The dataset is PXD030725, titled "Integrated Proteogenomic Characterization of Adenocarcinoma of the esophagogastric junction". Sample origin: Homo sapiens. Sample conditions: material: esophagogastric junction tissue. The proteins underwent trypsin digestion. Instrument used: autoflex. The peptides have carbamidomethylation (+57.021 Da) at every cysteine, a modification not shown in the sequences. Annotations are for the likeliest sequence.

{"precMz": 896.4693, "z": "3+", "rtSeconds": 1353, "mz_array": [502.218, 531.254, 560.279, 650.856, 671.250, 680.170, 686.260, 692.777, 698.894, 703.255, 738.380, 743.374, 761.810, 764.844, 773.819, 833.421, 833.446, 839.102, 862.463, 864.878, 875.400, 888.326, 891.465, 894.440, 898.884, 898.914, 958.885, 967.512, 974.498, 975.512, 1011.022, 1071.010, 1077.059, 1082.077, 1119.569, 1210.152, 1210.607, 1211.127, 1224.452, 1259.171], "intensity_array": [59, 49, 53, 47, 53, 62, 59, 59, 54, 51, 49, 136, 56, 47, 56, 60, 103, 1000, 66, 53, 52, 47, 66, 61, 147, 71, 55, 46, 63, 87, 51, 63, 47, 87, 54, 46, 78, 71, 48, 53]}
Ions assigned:
560.279,y11²⁺
698.894,b16²⁺
738.380,b9
743.374,y15²⁺
833.446,b19²⁺
839.102,y27³⁺
891.465,y18²⁺
894.440,y8
975.512,y20²⁺
1011.022,y21²⁺
1082.077,y23²⁺
1119.569,y11
Top candidate: TAPPGTAAAPAKPAPPATPGAPTSPAEHR (90%)
Modifications: none | Molecular formula: C118H187N35O37 | Monoisotopic mass: 2686.3827 Da | Bonds covered: 10 of 28 | Measured neutral mass: 2686.386 Da | Peptide ends: one end was not made by the enzyme | Residues whose order the peaks leave open: T1-A2, P3-T6, P10-A11, K12-A14, A17-T18, G20-A21, P22-R29